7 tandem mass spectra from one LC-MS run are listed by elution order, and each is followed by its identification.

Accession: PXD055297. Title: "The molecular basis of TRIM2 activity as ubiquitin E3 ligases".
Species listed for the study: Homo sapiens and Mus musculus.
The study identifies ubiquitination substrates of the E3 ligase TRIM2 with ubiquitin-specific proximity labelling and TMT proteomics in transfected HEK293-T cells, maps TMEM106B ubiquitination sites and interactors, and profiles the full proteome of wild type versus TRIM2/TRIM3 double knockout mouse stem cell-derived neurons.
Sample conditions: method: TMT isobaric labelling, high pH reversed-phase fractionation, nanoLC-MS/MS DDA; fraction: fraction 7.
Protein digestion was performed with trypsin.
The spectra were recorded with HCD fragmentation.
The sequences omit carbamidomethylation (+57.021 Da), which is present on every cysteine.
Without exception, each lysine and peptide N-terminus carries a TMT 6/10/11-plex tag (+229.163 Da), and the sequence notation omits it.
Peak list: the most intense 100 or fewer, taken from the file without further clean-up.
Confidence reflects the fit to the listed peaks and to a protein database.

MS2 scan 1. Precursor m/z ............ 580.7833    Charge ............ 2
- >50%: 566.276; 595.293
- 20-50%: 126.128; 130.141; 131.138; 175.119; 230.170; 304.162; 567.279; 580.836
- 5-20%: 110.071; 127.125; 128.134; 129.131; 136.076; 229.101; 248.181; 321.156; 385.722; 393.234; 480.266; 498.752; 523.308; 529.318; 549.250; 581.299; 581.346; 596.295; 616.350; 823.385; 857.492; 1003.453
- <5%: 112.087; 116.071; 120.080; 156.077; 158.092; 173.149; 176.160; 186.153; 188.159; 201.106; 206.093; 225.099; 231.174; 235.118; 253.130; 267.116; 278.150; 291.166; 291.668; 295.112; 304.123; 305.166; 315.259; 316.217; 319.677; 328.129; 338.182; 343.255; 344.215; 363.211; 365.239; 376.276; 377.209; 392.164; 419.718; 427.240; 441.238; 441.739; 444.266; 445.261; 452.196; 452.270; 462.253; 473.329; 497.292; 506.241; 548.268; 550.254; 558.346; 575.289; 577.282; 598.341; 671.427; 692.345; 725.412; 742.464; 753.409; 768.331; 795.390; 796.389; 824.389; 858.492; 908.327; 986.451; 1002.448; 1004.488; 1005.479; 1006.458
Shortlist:
1) YSDPMYR (confidence 98%)
Molecular formula: C49[13C]4H78N11[15N]O15S | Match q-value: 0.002 | Order not shown by the fragments: none
Marked peaks: 566.276: y4, 595.293: b3, 130.141: tag reporter, 175.119: y1, 126.128: tag reporter, 131.138: tag reporter, 230.170: intact tag, 567.279: y4+i, 127.125: tag reporter, 129.131: tag reporter, 596.295: b3+i, 321.156: y2-NH3, 549.250: y4-NH3, 136.076: Y immonium, 128.134: tag reporter, 823.385: b5, 393.234: b1, 229.101: int(PM), 480.266: b2, 795.390: a5, 692.345: b4, 158.092: y1-NH3, 365.239: a1, 201.106: int(PM-CO), 338.182: y2, 452.196: y3-NH3, 550.254: y4-NH3+i, 824.389: b5+i, 577.282: b3-H2O, 392.164: int(PMY), 452.270: a2, 267.116: int(MY-CO), 112.087: R-NH3 immonium, 231.174: intact tag+i, 548.268: y4-H2O, 768.331: y6, 986.451: b6, 796.389: a5+i, 295.112: int(MY), 462.253: b2-H2O

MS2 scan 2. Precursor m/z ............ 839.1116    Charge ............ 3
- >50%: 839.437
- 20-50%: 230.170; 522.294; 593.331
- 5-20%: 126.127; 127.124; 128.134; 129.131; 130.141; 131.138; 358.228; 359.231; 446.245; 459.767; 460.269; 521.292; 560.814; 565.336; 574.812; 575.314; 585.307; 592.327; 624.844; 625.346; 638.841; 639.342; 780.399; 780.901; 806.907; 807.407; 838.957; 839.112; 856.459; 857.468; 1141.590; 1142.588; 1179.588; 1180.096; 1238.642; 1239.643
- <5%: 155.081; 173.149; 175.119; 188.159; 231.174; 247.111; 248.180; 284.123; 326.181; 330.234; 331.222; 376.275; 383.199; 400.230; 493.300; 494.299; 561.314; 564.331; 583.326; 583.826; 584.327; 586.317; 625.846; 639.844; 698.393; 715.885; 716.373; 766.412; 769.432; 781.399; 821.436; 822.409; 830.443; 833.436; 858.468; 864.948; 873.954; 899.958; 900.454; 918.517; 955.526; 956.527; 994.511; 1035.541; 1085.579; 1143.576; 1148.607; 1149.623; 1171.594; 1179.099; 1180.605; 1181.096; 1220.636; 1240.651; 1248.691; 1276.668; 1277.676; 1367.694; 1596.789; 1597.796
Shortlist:
1) TDKDTEQPGEVSALGQGPAR picked at isotope +1 (confidence 99%)
Molecular formula: C100[13C]8H178N28[15N]2O38 | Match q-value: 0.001 | Organism: Mus musculus | Order not shown by the fragments: K3-D4, T5-E6, G15-Q16, G17-A19
Marked peaks: 230.170: intact tag, 129.131: tag reporter, 126.127: tag reporter, 131.138: tag reporter, 1238.642: y13, 638.841: b7^2, 127.124: tag reporter, 130.141: tag reporter, 128.134: tag reporter, 459.767: b4^2, 1239.643: y13+i, 639.342: b7^2+i, 574.812: b6^2, 856.459: y9, 460.269: b4^2+i, 780.399: b10^2, 575.314: b6^2+i, 780.901: b10^2+i, 585.307: y6, 446.245: b2, 1141.590: y12, 1142.588: y12+i, 857.468: y9+i, 955.526: y10, 383.199: y4-NH3, 284.123: int(PGE), 175.119: y1, 956.527: y10+i, 698.393: y7, 769.432: y8, 1597.796: y16+i, 1276.668: b7, 1148.607: b6, 400.230: y4, 1240.651: y13+2i, 639.844: b7^2+2i, 900.454: b13-NH3^2, 918.517: b4, 231.174: intact tag+i, 864.948: b12-NH3^2, 1277.676: b7+i, 858.468: y9+2i, 715.885: b9^2, 899.958: b13-H2O^2, 1220.636: y13-H2O, 781.399: b10^2+2i, 326.181: y3-NH3, 331.222: b1, 1596.789: y16

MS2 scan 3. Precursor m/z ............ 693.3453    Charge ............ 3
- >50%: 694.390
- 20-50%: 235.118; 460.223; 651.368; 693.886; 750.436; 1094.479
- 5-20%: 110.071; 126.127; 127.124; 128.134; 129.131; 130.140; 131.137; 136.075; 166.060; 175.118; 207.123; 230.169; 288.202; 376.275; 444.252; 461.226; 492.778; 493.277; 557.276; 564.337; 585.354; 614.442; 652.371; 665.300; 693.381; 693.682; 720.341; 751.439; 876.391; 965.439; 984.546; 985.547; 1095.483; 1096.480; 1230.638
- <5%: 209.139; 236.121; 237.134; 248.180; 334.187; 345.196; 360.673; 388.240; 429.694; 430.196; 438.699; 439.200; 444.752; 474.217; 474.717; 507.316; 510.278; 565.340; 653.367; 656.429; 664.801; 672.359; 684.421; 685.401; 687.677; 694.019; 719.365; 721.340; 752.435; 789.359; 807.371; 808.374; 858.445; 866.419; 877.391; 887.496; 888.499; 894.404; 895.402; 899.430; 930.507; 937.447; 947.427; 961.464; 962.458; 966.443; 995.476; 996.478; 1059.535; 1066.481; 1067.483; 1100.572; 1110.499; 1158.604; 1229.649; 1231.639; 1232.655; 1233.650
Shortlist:
1) DDPYSSAEPHVSGMK (confidence 99%)
Molecular formula: C84[13C]8H142N20[15N]2O30S | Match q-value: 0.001 | Organism: Mus musculus | Order not shown by the fragments: none
Marked peaks: 651.368: y4, 460.223: b2, 235.118: int(PH), 1094.479: b8, 750.436: y5, 230.169: intact tag, 131.137: tag reporter, 1095.483: b8+i, 652.371: y4+i, 130.140: tag reporter, 376.275: y1, 207.123: int(PH-CO), 110.071: H immonium, 126.127: tag reporter, 127.124: tag reporter, 564.337: y3, 128.134: tag reporter, 751.439: y5+i, 129.131: tag reporter, 720.341: b4, 557.276: b3, 965.439: b7, 461.226: b2+i, 492.778: y7^2, 444.252: y6^2, 493.277: y7^2+i, 984.546: y7, 136.075: Y immonium, 985.547: y7+i, 876.391: b6-H2O, 1096.480: b8+2i, 966.443: b7+i, 236.121: int(PH)+i, 894.404: b6, 807.371: b5, 1066.481: a8, 887.496: y6, 507.316: y2, 565.340: y3+i, 895.402: b6+i, 345.196: b1, 237.134: int(HV), 334.187: int(PHV), 444.752: y6^2+i, 664.801: b10^2, 721.340: b4+i, 877.391: b6-H2O+i, 808.374: b5+i, 1067.483: a8+i, 789.359: b5-H2O, 937.447: a7, 209.139: int(HV-CO), 888.499: y6+i, 687.677: precursor-NH3^3, 947.427: b7-H2O, 752.435: y5+2i

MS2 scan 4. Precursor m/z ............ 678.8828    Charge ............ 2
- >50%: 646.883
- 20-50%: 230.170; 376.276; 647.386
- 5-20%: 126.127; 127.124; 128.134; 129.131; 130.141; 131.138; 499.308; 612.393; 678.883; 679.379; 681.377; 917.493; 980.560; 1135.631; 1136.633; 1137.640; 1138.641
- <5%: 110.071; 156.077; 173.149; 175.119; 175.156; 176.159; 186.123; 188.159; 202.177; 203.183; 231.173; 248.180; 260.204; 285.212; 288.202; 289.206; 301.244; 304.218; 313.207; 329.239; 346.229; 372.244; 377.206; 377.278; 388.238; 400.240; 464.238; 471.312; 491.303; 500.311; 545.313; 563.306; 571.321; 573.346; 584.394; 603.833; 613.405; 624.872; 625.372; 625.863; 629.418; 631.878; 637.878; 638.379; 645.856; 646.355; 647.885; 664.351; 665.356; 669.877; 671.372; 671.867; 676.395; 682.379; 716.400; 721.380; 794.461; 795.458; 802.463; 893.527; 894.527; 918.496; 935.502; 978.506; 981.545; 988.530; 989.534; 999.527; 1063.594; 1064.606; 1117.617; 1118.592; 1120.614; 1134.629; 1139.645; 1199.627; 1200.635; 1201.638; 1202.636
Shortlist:
1) M(ox)SVIW(kyn)DK (confidence 90%)
Molecular formula: C55[13C]8H103N11[15N]2O17S | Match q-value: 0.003 | Order not shown by the fragments: none
Marked peaks: 646.883: precursor-CH4SO^2, 647.386: precursor-CH4SO^2+i, 376.276: y1, 230.170: intact tag, 130.141: tag reporter, 131.138: tag reporter, 127.124: tag reporter, 678.883: precursor^2, 129.131: tag reporter, 126.127: tag reporter, 128.134: tag reporter, 917.493: b6-CH4SO, 499.308: b3-CH4SO, 681.377: y3, 679.379: precursor^2+i, 612.393: b4-CH4SO, 980.560: y6, 893.527: y5, 491.303: y2, 794.461: y4, 400.240: b2-CH4SO, 664.351: y3-NH3, 918.496: b6-CH4SO+i, 563.306: b3, 377.206: b1, 802.463: b5-CH4SO, 377.278: y1+i, 464.238: b2, 647.885: precursor-CH4SO^2+2i, 894.527: y5+i, 231.173: intact tag+i, 795.458: y4+i, 669.877: precursor-H2O^2, 676.395: b4, 682.379: y3+i, 500.311: b3-CH4SO+i, 665.356: y3-NH3+i

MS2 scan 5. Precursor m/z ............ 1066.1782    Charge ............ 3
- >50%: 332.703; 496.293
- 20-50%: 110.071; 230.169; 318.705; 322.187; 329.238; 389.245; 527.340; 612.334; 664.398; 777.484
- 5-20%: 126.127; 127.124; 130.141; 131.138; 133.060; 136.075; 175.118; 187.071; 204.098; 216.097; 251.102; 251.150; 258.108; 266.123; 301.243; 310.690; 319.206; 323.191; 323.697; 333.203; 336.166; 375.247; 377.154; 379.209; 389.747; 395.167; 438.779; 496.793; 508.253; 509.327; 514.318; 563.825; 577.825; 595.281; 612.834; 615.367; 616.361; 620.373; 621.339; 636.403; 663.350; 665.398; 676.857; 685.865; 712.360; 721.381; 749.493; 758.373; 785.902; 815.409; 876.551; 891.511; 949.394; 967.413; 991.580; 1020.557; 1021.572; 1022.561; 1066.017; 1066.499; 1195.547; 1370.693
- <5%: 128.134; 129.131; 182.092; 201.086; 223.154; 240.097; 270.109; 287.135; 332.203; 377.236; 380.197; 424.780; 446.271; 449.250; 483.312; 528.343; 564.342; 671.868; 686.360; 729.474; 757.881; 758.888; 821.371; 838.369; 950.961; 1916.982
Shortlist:
1) VPTHIVDYSEAEQSDEQLHQEISQAN (confidence 99%)
Molecular formula: C133[13C]4H211N36[15N]O51 | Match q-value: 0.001 | Order not shown by the fragments: P2-T3, Q13-D15, E16-Q24
Marked peaks: 332.703: b4^2, 496.293: b7^2, 664.398: b4, 527.340: b3, 389.245: b5^2, 329.238: b1, 110.071: H immonium, 230.169: intact tag, 777.484: b5, 612.334: b9-H2O^2, 496.793: b7^2+i, 991.580: b7, 621.339: b9^2, 323.697: b4-H2O^2, 333.203: b4^2+i, 216.097: int(QS), 301.243: a1, 577.825: b8^2, 509.327: b3-H2O, 133.060: y1, 266.123: int(HQ), 438.779: b6^2, 676.857: b10-H2O^2, 395.167: int(HQE), 508.253: int(EQLH), 721.381: b11^2, 131.138: tag reporter, 685.865: b10^2, 389.747: b5^2+i, 126.127: tag reporter, 636.403: a4, 127.124: tag reporter, 136.075: Y immonium, 336.166: int(PTH), 876.551: b6, 258.108: int(EQ), 130.141: tag reporter, 663.350: int(PTHIVD), 665.398: b4+i, 612.834: b9-H2O^2+i, 379.209: int(QLH), 204.098: y2, 187.071: y2-NH3, 251.102: int(YS), 251.150: int(HI), 785.902: b12^2, 749.493: a5, 449.250: int(PTHI), 129.131: tag reporter, 528.343: b3+i, 128.134: tag reporter, 240.097: int(EQ-H2O), 201.086: int(EA), 950.961: b15^2, 223.154: int(HI-CO), 287.135: int(SQA)

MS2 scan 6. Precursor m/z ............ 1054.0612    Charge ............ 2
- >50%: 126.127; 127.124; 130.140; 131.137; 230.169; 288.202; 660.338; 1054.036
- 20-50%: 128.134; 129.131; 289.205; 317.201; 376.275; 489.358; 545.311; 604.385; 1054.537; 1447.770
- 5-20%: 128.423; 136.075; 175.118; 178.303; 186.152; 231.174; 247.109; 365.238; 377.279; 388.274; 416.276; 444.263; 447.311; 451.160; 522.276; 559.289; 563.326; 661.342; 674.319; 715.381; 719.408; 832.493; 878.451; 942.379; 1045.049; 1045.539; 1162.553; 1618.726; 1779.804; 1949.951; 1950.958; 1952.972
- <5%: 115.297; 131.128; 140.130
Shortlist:
1) SVEN(deam)GQSTEILDDLK (confidence 90%)
Molecular formula: C84[13C]8H153N19[15N]2O34 | Organism: Mus musculus | Order not shown by the fragments: V2-E3, G5-I10
Marked peaks: 660.338: b4, 230.169: intact tag, 131.137: tag reporter, 126.127: tag reporter, 130.140: tag reporter, 127.124: tag reporter, 129.131: tag reporter, 489.358: y2, 376.275: y1, 128.134: tag reporter, 1447.770: y11, 545.311: b3, 317.201: b1, 604.385: y3, 832.493: y5, 1045.049: precursor-H2O^2, 661.342: b4+i, 715.381: y11-H2O^2, 388.274: a2, 719.408: y4, 231.174: intact tag+i, 377.279: y1+i

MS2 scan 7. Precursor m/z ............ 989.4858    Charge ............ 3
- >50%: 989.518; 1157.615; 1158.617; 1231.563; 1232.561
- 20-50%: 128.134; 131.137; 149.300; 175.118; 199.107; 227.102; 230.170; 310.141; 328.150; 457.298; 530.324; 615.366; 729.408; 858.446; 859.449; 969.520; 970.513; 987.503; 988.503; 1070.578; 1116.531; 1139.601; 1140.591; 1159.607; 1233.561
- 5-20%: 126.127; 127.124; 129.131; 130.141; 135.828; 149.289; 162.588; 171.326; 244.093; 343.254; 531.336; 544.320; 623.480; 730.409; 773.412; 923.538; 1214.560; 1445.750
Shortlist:
1) LNSANEEEDPETSVSM(ox)TLQDEILR picked at isotope +1 (confidence 85%)
Molecular formula: C119[13C]4H202N31[15N]O50S | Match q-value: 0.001 | Organism: Mus musculus | Order not shown by the fragments: P10-L18, Q19-D20, E21-L23
Marked peaks: 1232.561: b9+i, 1231.563: b9, 1158.617: y10-CH4SO+i, 1157.615: y10-CH4SO, 729.408: b5, 1233.561: b9+2i, 615.366: b4, 227.102: int(PE), 987.503: b7, 328.150: int(PET), 530.324: y4, 1070.578: y9-CH4SO, 230.170: intact tag, 1116.531: b8, 128.134: tag reporter, 858.446: b6, 970.513: y8-NH3, 310.141: int(PET-H2O), 199.107: int(PE-CO), 175.118: y1, 859.449: b6+i, 457.298: b2, 969.520: y8-H2O, 988.503: b7+i, 131.137: tag reporter, 730.409: b5+i, 773.412: y6, 343.254: b1, 129.131: tag reporter, 126.127: tag reporter, 244.093: int(NE), 544.320: b3, 130.141: tag reporter, 127.124: tag reporter